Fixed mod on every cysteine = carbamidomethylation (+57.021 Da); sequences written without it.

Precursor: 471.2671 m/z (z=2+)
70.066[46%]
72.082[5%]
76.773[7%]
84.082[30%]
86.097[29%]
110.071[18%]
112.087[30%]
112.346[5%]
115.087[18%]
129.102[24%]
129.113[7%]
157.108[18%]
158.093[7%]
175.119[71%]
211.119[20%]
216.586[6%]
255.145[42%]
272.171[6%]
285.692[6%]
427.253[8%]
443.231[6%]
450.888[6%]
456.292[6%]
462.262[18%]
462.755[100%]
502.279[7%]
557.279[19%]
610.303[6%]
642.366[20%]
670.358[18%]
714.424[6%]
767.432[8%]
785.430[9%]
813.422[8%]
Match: RGTQNLPR
Estimated confidence: 0.99
PTMs: none
Molecular formula: C38H68N16O12
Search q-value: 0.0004
Species: Frankia alni
Peak annotations: 175.119 -> y1+; 272.171 -> y2+; 785.430 -> y7+; 443.231 -> b4+; 557.279 -> b5+; 670.358 -> b6+; 157.108 -> y1-H2O+; 158.093 -> y1-NH3+; 255.145 -> y2-NH3+; 129.113 -> a1+; 642.366 -> a6+; 462.262 -> precursor-H2O++; 462.755 -> precursor-NH3++; 70.066 -> P immonium; 86.097 -> L/I immonium; 112.087 -> R-NH3 immonium

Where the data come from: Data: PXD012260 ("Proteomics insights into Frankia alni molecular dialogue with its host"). Derived from Frankia alni ACN14a. Sample details: strain: ACN14a. Protease: trypsin. Acquisition instrument: Q Exactive.